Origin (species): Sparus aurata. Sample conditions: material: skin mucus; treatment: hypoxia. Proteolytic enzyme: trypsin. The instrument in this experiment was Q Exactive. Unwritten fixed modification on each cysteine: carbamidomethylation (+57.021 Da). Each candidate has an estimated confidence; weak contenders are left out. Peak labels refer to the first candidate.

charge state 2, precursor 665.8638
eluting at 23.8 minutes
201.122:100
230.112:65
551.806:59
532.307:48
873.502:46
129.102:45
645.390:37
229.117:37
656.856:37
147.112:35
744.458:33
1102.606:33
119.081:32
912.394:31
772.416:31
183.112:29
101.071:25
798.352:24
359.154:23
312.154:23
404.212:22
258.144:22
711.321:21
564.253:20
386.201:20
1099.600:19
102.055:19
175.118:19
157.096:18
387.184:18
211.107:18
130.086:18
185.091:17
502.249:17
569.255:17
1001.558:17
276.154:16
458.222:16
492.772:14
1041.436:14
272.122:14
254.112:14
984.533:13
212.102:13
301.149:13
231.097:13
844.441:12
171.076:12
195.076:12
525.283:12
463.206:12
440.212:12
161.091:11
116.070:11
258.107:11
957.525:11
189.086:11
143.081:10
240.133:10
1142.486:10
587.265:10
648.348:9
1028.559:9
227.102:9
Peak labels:
101.071 → imm(Q)
102.055 → a1+
129.102 → y1-H2O+
130.086 → y1-NH3+
147.112 → y1+
201.122 → a2+
211.107 → b2-H2O+
212.102 → int. TQ-H2O
229.117 → b2+
230.112 → int. TQ
258.107 → int. QE
258.144 → y2-H2O+
276.154 → y2+
312.154 → b3-H2O+
359.154 → int. TQE
386.201 → y3-H2O+
387.184 → y3-NH3+
404.212 → y3+
440.212 → b4-H2O+
458.222 → b4+
492.772 → y8-NH3++
532.307 → y4+
551.806 → y9++
569.255 → b5-H2O+
587.265 → b5+
645.390 → y5+
656.856 → p-H2O++
744.458 → y6+
873.502 → y7+
984.533 → y8-NH3+
1001.558 → y8+
1102.606 → y9+
Likeliest peptide: EVTQEVIKQEK - 99%
PTMs: none
Elemental formula: C57H99N15O21
Calculated monoisotopic mass: 1329.7140 Da
Precursor error: -0.7 ppm
Explained intensity: 64%
Bonds covered: 9 of 10
Species: Sparus aurata
Residues the ladder does not order: E1-V2